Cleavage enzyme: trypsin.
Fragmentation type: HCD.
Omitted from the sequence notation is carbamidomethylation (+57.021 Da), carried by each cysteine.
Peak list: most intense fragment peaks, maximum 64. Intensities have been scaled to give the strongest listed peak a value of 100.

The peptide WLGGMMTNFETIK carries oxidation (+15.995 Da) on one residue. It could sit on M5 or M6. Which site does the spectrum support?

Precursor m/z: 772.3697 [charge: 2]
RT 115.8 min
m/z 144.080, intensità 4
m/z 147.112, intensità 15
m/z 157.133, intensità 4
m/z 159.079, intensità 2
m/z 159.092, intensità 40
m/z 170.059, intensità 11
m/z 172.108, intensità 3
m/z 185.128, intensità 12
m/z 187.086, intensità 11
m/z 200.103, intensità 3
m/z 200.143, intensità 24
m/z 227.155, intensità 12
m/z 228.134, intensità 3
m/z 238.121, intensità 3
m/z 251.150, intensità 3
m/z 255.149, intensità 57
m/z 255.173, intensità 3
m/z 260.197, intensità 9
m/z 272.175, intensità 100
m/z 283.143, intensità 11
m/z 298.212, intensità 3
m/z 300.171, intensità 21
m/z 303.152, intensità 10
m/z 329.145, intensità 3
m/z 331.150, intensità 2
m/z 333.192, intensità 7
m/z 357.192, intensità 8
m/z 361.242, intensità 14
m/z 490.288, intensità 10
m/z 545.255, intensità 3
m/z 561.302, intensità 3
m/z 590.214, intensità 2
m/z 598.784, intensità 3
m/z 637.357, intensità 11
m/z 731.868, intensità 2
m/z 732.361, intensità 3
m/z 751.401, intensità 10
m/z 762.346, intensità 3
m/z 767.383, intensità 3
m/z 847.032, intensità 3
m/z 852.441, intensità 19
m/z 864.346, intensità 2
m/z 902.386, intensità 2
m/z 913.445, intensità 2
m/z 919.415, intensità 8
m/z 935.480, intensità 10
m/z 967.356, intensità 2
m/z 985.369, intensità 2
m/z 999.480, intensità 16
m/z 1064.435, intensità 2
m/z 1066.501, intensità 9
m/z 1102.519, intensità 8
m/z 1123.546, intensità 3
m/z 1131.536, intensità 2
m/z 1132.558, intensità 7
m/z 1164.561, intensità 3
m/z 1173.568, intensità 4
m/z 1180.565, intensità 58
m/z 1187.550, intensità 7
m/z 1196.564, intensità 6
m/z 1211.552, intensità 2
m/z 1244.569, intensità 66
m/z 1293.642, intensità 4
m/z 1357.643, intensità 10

The modification is assigned to M6: WLGGMM(+15.99)TNFETIK. Compatible with b5 at 545.255 and y8 at 999.480: M6. Not compatible: M5.

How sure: confident
Interpreted peaks:
147.11  y1
159.09  imm(W)
228.13  int LGG
260.20  y2
272.18  a2
300.17  b2
357.19  b3
361.24  y3
490.29  y4
545.26  b5
637.36  y5
751.40  y6
852.44  y7
935.48  y8-CH4SO
999.48  y8
1123.55  y10-CH4SO
1180.57  y11-CH4SO
1187.55  y10
1244.57  y11
1357.64  y12